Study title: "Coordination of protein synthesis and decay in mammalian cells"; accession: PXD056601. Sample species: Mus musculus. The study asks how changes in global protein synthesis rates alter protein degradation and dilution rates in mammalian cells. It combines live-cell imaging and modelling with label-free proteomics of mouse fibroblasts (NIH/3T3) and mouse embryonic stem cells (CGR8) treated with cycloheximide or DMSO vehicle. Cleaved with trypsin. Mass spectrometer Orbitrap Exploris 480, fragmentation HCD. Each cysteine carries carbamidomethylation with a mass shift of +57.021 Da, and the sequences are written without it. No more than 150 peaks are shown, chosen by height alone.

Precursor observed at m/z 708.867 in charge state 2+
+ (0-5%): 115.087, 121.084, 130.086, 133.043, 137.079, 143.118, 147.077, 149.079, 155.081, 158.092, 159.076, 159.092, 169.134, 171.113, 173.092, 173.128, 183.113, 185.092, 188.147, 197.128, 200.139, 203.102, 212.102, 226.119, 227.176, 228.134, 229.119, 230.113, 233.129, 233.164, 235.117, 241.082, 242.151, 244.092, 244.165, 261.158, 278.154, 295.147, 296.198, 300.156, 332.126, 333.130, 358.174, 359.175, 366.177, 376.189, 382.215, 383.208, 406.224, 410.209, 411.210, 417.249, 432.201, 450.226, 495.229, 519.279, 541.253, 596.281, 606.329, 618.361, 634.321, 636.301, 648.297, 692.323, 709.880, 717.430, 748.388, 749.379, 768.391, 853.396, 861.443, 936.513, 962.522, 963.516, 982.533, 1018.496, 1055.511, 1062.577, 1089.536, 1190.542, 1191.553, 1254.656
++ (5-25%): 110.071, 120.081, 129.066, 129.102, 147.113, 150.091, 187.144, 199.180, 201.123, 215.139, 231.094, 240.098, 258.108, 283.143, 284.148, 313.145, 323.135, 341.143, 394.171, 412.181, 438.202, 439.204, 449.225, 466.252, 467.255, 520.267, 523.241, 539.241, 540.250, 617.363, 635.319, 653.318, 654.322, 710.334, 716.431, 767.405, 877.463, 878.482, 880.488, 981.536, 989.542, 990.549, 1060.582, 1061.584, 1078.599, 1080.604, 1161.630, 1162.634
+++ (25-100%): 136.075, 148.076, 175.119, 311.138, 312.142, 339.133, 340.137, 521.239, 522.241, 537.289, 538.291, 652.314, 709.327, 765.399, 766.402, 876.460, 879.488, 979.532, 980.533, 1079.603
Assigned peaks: 110.071: H immonium | 120.081: F immonium | 121.084: F immonium+i | 133.043: C(cam) immonium | 158.092: y1-NH3 | 175.119: y1 | 539.241: y4 | 652.314: b6 | 653.318: b6+i | 654.322: b6+2i | 765.399: b7 | 878.482: b8
Peptide: HNKANSILFCGR
Certainty: 50%
Neutral mass: 1415.719 Da